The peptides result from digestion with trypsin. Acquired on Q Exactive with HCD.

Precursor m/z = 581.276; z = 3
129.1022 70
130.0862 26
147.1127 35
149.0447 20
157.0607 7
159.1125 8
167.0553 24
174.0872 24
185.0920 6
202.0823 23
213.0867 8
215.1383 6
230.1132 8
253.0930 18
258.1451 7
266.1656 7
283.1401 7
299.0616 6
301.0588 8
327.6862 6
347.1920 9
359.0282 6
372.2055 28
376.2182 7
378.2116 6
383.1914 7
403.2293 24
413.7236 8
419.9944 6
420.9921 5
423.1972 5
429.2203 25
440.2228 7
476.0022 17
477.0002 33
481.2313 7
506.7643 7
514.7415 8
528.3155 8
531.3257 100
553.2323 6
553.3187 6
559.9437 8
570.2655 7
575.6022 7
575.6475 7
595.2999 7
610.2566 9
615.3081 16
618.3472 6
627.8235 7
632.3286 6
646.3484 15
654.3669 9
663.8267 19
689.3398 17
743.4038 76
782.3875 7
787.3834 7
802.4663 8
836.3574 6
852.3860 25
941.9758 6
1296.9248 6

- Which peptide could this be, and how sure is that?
  NSVDHGIEM[Oxidation]PDVREK
Est. probability: 0.99
Other contenders: nothing close

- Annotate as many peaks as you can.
  531.3257,y4+
743.4038,y6+
129.1022,y1-H2O+
147.1127,y1+
372.2055,y6++
130.0862,y1-NH3+
852.3860,b8+
174.0872,a2+
202.0823,b2+
663.8267,y11++
253.0930,DH internal
646.3484,y5+
610.2566,b6+
559.9437,p-CH4SO+++
213.0867,PD internal
266.1656,y4++
481.2313,y12+++
595.2999,y10++
283.1401,b3-H2O+
258.1451,y2-H2O+
575.6022,p-NH3+++
553.2323,b5+
185.0920,PD-CO internal
423.1972,DHGI internal